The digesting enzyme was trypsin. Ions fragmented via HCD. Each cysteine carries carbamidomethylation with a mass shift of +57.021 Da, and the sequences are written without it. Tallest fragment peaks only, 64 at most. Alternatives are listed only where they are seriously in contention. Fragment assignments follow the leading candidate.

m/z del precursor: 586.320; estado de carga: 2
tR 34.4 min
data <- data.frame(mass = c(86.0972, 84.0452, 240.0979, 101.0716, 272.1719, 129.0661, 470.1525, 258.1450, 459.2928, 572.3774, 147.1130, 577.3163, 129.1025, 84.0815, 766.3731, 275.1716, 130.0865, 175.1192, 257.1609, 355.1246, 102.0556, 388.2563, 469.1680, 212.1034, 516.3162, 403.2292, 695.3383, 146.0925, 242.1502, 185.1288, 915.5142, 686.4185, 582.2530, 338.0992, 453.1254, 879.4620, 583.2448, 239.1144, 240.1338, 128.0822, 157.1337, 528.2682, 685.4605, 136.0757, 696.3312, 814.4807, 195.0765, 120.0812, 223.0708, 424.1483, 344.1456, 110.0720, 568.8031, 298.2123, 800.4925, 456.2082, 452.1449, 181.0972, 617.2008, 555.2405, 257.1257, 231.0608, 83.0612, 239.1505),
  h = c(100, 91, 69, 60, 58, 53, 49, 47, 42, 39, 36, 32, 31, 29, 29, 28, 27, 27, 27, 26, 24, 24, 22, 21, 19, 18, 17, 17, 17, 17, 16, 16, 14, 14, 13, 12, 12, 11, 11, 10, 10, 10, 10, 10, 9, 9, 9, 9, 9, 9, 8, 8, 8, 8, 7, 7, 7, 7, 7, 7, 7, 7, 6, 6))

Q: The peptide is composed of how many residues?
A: Number of residues: 10.

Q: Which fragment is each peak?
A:
* 84.0452 = Imm-Q-NH3
* 84.0815 = Imm-K-NH3
* 86.0972 = Imm-L/I
* 101.0716 = a1
* 129.1025 = y1-H2O
* 130.0865 = y1-NH3
* 147.1130 = y1
* 157.1337 = internal LA-CO
* 185.1288 = internal LA
* 231.0608 = internal DD
* 239.1144 = b2-H2O
* 240.0979 = b2-NH3
* 242.1502 = internal LQ
* 257.1257 = b2
* 257.1609 = y2-H2O
* 258.1450 = y2-NH3
* 275.1716 = y2
* 298.2123 = internal ILA
* 344.1456 = internal DDI
* 355.1246 = b3-NH3
* 388.2563 = y3
* 459.2928 = y4
* 469.1680 = b4-H2O
* 470.1525 = b4-NH3
* 572.3774 = y5
* 577.3163 = parent-H2O²⁺
* 582.2530 = b5-H2O
* 685.4605 = y6
* 695.3383 = b6-H2O
* 766.3731 = b7-H2O
* 800.4925 = y7
* 879.4620 = b8-H2O
* 915.5142 = y8

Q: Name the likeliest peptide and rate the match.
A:
1) QQDDILALQK (almost certain, 99%)
Looks chimeric with: EQDDEPTEQVAIVER, 3+, precursor 586.61. Ions: y1 175.1192, y3 403.2292, y4 516.3162, y6 686.4185, y7 814.4807